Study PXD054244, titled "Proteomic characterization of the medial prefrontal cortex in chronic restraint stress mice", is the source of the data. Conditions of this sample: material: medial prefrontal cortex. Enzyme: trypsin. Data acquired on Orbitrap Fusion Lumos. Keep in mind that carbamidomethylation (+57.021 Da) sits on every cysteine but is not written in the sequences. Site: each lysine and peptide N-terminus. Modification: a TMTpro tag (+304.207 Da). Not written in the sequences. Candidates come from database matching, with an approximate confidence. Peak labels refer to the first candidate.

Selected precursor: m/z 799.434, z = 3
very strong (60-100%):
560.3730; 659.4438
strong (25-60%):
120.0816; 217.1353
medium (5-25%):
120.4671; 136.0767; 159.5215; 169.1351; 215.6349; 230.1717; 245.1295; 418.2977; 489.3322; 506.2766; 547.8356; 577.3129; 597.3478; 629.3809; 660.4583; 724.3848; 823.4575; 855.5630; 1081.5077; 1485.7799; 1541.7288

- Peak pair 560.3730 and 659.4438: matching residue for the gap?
  Subtraction gives 99.0708, which matches the residue mass of valine (V) (99.0684).

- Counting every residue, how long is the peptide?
  Peptide length = 19 residues.

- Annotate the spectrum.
  m/z 506.28: y4
m/z 577.31: y5 +A
m/z 724.38: y6 +F
m/z 823.46: y7 +V
m/z 1541.73: y13
m/z 418.30: b1 +L
m/z 489.33: b2 +A
m/z 560.37: b3 +A
m/z 659.44: b4 +V
m/z 855.56: b6 +PV
m/z 245.13: y4-NH3(2+)
m/z 120.08: imm(F)

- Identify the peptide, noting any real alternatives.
  LAAVPVPFSEEEVFAPFSR (confidence 99%)